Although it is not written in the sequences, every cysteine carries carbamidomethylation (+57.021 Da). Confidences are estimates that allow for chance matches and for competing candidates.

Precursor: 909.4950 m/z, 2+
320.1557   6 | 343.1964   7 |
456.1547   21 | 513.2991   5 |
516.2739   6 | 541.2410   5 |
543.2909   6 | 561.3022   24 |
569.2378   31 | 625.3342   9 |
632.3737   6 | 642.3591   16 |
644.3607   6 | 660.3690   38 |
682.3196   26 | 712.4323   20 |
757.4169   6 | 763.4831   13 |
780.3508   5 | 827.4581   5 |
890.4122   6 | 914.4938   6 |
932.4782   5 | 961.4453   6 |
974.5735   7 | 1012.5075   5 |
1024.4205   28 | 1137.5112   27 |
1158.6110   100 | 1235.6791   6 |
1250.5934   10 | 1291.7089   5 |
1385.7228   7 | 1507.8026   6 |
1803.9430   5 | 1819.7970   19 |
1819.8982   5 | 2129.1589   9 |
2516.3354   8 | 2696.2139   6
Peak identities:
320.16 → b3+
343.20 → internal-TLQ
543.29 → b5-H2O+
561.30 → b5+
632.37 → a6+
642.36 → b6-H2O+
660.37 → b6+
712.43 → y6+
757.42 → b7+
827.46 → y7+
914.49 → y8+
1158.61 → y10+
1385.72 → y12+
Match: AFTLQVPFSDPQVQIK (confidence 99%)
Molecular formula: C85H132N20O24 | Mass error: +1.7 ppm | Matched intensity: 46% | Residues whose order the peaks leave open: A1-T3, P11-K16

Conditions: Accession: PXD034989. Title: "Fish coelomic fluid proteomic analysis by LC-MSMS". Enzyme used for proteolysis: trypsin. The data come from timsTOF Pro.